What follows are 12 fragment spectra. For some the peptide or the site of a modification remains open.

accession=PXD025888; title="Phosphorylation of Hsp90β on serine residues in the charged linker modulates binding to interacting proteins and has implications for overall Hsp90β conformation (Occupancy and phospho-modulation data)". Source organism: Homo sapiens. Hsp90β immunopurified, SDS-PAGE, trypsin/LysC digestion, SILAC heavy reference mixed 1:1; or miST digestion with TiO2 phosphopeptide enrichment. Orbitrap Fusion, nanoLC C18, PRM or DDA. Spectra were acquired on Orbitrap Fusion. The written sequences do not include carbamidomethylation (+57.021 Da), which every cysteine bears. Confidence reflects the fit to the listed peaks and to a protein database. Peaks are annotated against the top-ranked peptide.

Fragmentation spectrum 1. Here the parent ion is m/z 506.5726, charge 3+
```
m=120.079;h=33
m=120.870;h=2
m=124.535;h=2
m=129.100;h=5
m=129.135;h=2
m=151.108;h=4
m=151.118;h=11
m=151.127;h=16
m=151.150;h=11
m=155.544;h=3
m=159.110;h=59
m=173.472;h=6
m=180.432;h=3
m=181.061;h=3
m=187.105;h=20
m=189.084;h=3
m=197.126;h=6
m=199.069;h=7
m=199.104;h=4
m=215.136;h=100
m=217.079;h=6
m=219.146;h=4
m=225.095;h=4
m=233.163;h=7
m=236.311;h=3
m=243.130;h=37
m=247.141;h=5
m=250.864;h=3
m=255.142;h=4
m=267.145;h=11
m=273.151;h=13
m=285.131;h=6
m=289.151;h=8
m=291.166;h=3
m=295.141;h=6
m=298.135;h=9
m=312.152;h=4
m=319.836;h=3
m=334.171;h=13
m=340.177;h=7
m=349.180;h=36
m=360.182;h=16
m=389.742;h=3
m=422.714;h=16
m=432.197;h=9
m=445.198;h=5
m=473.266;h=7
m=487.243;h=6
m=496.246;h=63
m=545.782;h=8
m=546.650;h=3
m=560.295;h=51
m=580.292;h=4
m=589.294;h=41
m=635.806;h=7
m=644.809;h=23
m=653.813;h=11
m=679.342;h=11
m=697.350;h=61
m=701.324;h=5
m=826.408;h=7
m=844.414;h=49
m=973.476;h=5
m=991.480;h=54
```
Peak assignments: a2 = 215.136, y9-98^2+ = 496.246, y7-98 = 697.350, int SV-28 = 159.110, y9-98 = 991.480, y6-98 = 560.295, y8-98 = 844.414, y11-98^2+ = 589.294, b2 = 243.130, y7-98^2+ = 349.180, imm(F) = 120.079, int SV = 187.105, y4-98 = 360.182, y8-98^2+ = 422.714, int SVF = 334.171, y3-18 = 273.151, int FF-28 = 267.145, y12-98^2+ = 653.813, int FFH = 432.197, y10-98^2+ = 545.782, y5-98 = 473.266, int ES-18 = 199.069, int FH = 285.131, int FF = 295.141, int ES = 217.079, y1-18 = 129.100, int VF = 247.141, int VF-28 = 219.146, b3-18 = 312.152, int HS = 225.095, y3 = 291.166, int ES-28 = 189.084
Possible sequences:
  LESVFFHSLS[Phospho]GSK (tentative, 55%)
  LESVFFHSLSGS[Phospho]K (tentative, 40%)
The doubt is over which residue is modified.

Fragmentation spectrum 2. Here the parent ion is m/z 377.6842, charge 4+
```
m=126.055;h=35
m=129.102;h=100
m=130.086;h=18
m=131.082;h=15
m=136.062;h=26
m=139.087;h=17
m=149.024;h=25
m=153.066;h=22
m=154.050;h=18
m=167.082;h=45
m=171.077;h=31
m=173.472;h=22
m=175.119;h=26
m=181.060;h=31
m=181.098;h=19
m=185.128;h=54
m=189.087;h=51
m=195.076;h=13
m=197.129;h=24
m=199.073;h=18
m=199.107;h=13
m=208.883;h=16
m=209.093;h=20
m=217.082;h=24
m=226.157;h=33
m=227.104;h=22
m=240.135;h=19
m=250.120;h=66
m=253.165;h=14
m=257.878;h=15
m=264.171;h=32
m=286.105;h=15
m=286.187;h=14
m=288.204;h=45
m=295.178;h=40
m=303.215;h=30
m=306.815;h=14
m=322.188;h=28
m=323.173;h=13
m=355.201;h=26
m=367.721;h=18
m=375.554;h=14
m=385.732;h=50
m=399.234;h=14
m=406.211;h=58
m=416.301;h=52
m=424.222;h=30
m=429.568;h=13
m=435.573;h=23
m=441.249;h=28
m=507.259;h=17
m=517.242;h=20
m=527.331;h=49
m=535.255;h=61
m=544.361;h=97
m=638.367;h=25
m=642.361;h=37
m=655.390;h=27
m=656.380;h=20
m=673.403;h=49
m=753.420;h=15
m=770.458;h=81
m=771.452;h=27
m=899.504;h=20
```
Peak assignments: y1-18 = 129.102, y4 = 544.361, y6 = 770.458, y3 = 416.301, a2 = 189.087, y6^2+ = 385.732, y4-17 = 527.331, y5 = 673.403, y4-17^2+ = 264.171, y2 = 303.215, y7-18^2+ = 441.249, y5-18 = 655.390, y6 isotope = 771.452, int PKE = 355.201, b2 = 217.082, y7 = 899.504, y5-17 = 656.380, b2-18 = 199.073, y1-17 = 130.086, b3-98 = 286.105, y2-17 = 286.187, y9^3+ = 375.554
Possible sequences:
  SES[Phospho]PKEPEQLRK (fairly confident, 90%)
  S[Phospho]ESPKEPEQLRK (doubtful, 10%)
The doubt is over which residue is modified.
Theoretical neutral mass: 1506.7079 Da | Precursor error: -0.2 ppm

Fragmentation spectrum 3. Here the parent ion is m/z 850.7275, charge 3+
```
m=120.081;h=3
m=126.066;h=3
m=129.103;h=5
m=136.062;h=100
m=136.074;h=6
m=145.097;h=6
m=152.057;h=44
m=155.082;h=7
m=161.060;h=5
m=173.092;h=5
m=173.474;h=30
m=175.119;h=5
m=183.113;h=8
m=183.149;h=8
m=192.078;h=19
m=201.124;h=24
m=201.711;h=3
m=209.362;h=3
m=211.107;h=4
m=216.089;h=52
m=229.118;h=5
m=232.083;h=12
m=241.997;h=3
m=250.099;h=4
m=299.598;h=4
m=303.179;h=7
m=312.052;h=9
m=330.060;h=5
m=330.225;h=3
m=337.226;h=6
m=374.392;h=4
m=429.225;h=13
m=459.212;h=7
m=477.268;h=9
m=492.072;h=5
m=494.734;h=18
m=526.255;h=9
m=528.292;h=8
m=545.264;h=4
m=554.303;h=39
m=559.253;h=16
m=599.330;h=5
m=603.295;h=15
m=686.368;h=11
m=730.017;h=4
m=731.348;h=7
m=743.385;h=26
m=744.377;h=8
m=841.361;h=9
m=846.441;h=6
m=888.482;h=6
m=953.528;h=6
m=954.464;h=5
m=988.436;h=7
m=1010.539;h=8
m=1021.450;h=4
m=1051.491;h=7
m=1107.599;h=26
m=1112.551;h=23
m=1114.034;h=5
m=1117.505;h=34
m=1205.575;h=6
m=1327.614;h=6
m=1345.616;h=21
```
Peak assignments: y12-98^2+ = 554.303, y8-98 = 743.385, y12-98 = 1107.599, a2 = 201.124, y22-98^2+ = 1112.551, b12 = 1345.616, y12^2+ = 603.295, y4-98 = 429.225, y7-98 = 686.368, y10-98^2+ = 477.268, y10^2+ = 526.255, y8 = 841.361, y8-98 isotope = 744.377, y5-98 = 528.292, y11-98 = 1010.539, y2 = 303.179, y10 = 1051.491, b12-18 = 1327.614, imm(Y) = 136.074, y12 = 1205.575, y10-98 = 953.528, y1 = 175.119, y6-98 = 599.330, y9 = 954.464, b2 = 229.118, b2-18 = 211.107
Possible sequences:
  EVPGADRYQEAEPGPLGSAVGS[Phospho]QR (confident, 99%)
Theoretical neutral mass: 2549.1548 Da | Precursor error: +2.3 ppm

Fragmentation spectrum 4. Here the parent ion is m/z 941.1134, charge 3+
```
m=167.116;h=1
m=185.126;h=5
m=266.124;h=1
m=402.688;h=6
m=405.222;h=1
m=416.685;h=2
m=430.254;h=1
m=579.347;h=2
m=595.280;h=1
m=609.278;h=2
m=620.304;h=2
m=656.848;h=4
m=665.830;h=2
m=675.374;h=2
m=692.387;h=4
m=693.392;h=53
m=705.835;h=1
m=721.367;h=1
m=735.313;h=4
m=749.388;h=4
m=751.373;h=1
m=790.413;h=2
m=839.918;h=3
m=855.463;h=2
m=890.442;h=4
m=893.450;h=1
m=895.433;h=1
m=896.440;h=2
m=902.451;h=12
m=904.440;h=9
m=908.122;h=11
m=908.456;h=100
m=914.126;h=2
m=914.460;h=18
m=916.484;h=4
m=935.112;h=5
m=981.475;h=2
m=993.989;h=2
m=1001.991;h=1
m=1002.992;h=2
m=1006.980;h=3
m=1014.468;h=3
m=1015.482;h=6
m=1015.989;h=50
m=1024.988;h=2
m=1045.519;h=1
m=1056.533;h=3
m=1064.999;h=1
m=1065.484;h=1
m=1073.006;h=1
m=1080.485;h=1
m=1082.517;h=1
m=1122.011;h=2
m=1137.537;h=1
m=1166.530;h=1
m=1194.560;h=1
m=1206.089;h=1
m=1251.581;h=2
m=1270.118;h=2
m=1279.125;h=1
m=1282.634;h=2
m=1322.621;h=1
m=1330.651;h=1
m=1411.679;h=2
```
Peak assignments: precursor-98^3+ = 908.456, y6 = 693.392, b18-98^2+ = 1015.989, b15^2+ = 904.440, y1 = 185.126, precursor-18^3+ = 935.112, y9-98 = 916.484, y12-98^2+ = 656.848, b9 = 1056.533, b14^2+ = 839.918, y9 = 1014.468, b12 = 1411.679, y6-18 = 675.374, b7 = 855.463, b11 = 1282.634, b17^2+ = 981.475, b23-98^2+ = 1270.118, y19^2+ = 1122.011, b5 = 579.347, y12^2+ = 705.835, b15-18^2+ = 895.433, b3-18^2+ = 167.116, y23-98^2+ = 1279.125, y13-98^2+ = 721.367, y20-98^2+ = 1137.537, b22-98^2+ = 1206.089, y10-98 = 1045.519, y19-98^2+ = 1073.006
Possible sequences:
  R[Label:13C(6)15N(4)]ALVEFESNPEETR[Label:13C(6)15N(4)]EPGS[Phospho]PPSVQR[Label:13C(6)15N(4)] (confident, 98%)
Theoretical neutral mass: 2820.3222 Da | Precursor error: -1.4 ppm

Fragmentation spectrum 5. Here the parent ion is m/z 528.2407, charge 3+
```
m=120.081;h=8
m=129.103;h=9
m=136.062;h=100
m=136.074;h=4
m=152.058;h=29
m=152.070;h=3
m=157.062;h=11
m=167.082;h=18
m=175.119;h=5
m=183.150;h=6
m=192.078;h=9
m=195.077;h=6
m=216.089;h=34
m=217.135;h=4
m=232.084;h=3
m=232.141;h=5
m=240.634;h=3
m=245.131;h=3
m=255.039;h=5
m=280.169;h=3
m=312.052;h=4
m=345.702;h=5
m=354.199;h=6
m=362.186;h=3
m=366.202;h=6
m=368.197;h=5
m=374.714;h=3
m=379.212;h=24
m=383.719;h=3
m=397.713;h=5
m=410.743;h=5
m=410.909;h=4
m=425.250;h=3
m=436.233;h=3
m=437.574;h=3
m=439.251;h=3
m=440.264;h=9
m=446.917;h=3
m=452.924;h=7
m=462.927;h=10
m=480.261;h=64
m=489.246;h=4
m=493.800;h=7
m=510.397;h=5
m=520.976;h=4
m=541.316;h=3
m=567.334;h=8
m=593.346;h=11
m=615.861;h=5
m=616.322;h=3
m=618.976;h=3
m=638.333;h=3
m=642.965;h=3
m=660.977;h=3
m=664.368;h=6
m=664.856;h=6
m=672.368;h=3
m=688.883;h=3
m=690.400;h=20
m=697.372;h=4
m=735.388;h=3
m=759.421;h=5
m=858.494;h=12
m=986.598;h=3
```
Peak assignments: y4 = 480.261, y3 = 379.212, y6 = 690.400, y8-98 = 858.494, b2-98 = 157.062, y5 = 593.346, y10-98^2+ = 567.334, imm(F) = 120.081, y9-98^2+ = 493.800, y11^2+ = 664.856, y7-98 = 759.421, y11-98^2+ = 615.861, y2 = 232.141, y1 = 175.119, y6^2+ = 345.702, b2 = 255.039, y9-98 = 986.598, y10^2+ = 616.322, y4^2+ = 240.634, y3-17 = 362.186
Possible sequences:
  SS[Phospho]PFKVS[Phospho]PLTFGR (leaning, 80%)
  S[Phospho]SPFKVS[Phospho]PLTFGR (doubtful, 15%)
The doubt is over which residue is modified.

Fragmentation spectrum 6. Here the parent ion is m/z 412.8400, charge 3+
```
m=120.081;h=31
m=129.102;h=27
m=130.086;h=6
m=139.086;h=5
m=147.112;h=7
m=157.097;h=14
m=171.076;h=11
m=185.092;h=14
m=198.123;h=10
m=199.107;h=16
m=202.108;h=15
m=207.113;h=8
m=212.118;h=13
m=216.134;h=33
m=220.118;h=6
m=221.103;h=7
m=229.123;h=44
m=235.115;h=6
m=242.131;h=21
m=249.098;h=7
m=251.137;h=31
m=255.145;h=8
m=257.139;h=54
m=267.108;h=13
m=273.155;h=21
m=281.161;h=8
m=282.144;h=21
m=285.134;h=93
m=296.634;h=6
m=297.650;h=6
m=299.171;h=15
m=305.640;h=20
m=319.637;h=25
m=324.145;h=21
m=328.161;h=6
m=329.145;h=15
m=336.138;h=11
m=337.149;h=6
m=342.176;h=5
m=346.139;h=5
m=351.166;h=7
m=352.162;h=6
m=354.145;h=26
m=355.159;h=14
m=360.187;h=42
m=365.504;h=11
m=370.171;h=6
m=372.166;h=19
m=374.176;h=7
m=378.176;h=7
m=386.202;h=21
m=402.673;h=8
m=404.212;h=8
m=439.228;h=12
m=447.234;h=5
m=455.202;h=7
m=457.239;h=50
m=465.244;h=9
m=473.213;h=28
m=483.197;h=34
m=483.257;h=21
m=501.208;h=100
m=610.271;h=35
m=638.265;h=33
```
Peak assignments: b4 = 501.208, b2 = 285.134, a2 = 257.139, a5 = 610.271, b4-18 = 483.197, y2-18 = 216.134, b5 = 638.265, imm(F) = 120.081, y5-98^2+ = 251.137, a4 = 473.213, y1-18 = 129.102, int SEH = 354.145, b5^2+ = 319.637, b3 = 372.166, int EH = 267.108, y4-98 = 404.212, b7-98^2+ = 402.673, y1 = 147.112, int EH-18 = 249.098, int HP = 235.115, y1-17 = 130.086
Possible sequences:
  HFSEHPS[Phospho]TSK (fairly confident, 85%)
  HFSEHPSTS[Phospho]K (doubtful, 10%)
The doubt is over which residue is modified.
Theoretical neutral mass: 1235.4972 Da | Precursor error: +0.8 ppm

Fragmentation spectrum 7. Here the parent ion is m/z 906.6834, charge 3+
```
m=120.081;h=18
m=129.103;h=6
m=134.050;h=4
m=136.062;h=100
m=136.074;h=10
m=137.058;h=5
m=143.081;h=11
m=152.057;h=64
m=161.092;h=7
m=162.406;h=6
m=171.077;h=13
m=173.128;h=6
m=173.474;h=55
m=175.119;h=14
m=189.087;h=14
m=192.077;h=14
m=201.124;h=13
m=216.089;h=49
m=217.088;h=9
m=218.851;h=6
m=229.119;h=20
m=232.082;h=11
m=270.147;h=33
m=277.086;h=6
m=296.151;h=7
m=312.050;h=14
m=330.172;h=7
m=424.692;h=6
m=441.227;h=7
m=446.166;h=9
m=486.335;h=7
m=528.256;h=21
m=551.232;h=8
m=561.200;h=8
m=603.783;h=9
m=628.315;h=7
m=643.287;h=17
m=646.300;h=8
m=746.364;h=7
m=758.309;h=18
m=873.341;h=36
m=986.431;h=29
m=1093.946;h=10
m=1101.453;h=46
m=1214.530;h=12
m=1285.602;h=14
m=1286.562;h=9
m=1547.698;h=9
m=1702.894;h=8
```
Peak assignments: y9 = 1101.453, y7 = 873.341, b3-18 = 270.147, y8 = 986.431, y4 = 528.256, y6 = 758.309, imm(F) = 120.081, y5 = 643.287, y1 = 175.119, b2 = 189.087, y11 = 1285.602, b2-18 = 171.077, y10 = 1214.530, y13 = 1547.698, y9^2+ = 551.232, y3 = 441.227, a2 = 161.092, int TVE = 330.172
Possible sequences:
  STVEEDNDS[Phospho]GGFDALDLDDDSHER (fairly confident, 90%)
  S[Phospho]TVEEDNDSGGFDALDLDDDSHER (doubtful, 5%)
The doubt is over which residue is modified.
Theoretical neutral mass: 2717.0250 Da | Precursor error: +1.2 ppm

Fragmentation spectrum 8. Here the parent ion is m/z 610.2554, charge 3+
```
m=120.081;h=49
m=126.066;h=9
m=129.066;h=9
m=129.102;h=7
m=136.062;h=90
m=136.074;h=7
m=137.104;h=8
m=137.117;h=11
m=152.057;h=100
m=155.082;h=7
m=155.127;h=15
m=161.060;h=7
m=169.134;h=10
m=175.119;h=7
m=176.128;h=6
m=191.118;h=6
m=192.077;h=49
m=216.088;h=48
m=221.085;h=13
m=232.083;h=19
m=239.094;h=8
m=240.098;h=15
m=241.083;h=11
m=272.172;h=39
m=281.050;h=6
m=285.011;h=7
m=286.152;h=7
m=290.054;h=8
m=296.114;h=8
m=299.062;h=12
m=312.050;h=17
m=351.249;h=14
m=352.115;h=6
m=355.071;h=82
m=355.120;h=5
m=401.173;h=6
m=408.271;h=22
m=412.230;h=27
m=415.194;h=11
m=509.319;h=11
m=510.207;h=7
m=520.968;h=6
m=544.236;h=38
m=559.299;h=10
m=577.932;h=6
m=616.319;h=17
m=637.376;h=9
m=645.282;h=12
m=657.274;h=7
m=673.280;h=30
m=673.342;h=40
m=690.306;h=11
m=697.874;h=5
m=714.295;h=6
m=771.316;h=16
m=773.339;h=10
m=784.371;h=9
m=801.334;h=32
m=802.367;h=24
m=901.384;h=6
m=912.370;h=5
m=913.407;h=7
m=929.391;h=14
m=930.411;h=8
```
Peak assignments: imm(F) = 120.081, y7-98 = 673.342, y2 = 272.172, b4 = 544.236, b6 = 801.334, b5 = 673.280, y4-98 = 412.230, y6-98 = 616.319, y7 = 771.316, b7 = 929.391, a5 = 645.282, b3 = 415.194, a6 = 773.339, y5-98 = 559.299, b2 = 286.152, y5 = 657.274, y1 = 175.119, y4 = 510.207, b6^2+ = 401.173, y6 = 714.295, b7-17 = 912.370
Possible sequences:
  REEEEQQEGGFAS[Phospho]PR (confident, 99%)
Theoretical neutral mass: 1827.7425 Da | Precursor error: +1.0 ppm

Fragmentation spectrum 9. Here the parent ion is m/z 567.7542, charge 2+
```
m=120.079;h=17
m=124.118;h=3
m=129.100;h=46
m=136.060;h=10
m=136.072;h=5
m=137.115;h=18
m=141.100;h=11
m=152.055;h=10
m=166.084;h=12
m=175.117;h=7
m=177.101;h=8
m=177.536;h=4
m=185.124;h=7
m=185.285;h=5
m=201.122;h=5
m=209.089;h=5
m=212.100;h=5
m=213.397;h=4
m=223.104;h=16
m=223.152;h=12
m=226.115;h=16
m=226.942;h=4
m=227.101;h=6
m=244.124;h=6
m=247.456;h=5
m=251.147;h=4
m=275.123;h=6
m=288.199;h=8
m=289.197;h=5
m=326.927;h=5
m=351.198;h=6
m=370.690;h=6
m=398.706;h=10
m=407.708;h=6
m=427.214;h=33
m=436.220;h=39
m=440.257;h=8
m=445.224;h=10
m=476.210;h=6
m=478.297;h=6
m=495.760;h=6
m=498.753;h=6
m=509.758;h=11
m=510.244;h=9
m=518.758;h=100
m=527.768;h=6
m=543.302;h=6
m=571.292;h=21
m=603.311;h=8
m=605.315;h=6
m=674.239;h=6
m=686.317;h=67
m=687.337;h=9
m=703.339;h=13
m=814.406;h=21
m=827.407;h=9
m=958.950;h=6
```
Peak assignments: precursor-98^2+ = 518.758, b6-98 = 686.317, b8-98^2+ = 436.220, b7-98 = 814.406, b5-98 = 571.292, imm(F) = 120.079, y2 = 223.104, y1 = 166.084, b4-98 = 440.257, int DK = 244.124, y3 = 351.198, b8-18^2+ = 476.210, b7-98^2+ = 407.708
Possible sequences:
  RTLS[Phospho]MDKGF (leaning, 75%)
  RT[Phospho]LSMDKGF (doubtful, 20%)
The doubt is over which residue is modified.

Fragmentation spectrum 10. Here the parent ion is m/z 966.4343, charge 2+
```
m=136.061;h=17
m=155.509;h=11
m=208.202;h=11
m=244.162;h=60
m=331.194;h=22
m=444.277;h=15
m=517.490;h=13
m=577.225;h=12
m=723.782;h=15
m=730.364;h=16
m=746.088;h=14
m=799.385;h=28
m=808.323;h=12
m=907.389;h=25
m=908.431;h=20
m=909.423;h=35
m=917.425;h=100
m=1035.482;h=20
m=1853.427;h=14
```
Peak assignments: none made
Possible sequences: unidentified

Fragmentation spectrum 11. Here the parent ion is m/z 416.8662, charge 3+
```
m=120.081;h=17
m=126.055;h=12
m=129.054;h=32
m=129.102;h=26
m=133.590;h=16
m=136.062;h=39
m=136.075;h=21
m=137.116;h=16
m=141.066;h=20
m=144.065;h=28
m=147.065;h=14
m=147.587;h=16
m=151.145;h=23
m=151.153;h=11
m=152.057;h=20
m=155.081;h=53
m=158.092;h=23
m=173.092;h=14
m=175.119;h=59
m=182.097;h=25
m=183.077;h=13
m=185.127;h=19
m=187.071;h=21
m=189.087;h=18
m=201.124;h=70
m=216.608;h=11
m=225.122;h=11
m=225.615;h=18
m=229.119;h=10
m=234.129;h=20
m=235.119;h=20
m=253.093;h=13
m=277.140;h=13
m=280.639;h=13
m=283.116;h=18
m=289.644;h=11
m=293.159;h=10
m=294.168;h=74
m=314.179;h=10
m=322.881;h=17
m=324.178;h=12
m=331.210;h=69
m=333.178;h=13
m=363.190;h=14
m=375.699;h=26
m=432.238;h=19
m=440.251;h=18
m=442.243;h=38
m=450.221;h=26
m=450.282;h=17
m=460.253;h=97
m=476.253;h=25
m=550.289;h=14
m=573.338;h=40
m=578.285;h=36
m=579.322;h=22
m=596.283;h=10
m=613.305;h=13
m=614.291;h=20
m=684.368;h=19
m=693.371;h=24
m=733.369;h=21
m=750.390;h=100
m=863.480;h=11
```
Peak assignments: y4 = 460.253, b2 = 294.168, y3 = 331.210, y1 = 175.119, y5 = 573.338, y4-18 = 442.243, b5-98 = 578.285, b4-98 = 450.221, b3-98^2+ = 182.097, y1-17 = 158.092, y6-17 = 684.368, b4-98^2+ = 225.615, b2^2+ = 147.587, b3-98 = 363.190, b2-17 = 277.140, b5-98^2+ = 289.644, y3-17 = 314.179
Possible sequences:
  RHS[Phospho]SQIEGVR (leaning, 80%)
  RHSS[Phospho]QIEGVR (doubtful, 20%)
The doubt is over which residue is modified.

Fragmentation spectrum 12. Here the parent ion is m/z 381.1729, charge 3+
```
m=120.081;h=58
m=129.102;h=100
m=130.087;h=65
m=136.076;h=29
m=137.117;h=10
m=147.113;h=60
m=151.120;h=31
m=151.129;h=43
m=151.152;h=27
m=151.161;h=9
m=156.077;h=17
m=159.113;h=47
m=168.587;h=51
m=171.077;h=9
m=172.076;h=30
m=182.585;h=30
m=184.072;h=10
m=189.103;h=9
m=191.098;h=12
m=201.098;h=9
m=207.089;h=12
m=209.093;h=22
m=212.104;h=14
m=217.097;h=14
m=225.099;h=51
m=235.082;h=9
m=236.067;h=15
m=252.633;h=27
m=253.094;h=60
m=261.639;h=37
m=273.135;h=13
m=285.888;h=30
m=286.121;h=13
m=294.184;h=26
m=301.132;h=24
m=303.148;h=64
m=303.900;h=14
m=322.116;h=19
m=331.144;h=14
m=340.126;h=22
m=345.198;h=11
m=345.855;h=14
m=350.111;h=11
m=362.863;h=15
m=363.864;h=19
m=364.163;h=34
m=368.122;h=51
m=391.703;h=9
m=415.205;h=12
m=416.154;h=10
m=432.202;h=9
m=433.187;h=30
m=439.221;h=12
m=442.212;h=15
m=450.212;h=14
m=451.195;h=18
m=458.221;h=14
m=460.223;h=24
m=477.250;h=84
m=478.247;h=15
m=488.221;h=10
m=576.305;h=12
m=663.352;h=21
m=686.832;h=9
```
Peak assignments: none made
Possible sequences: unidentified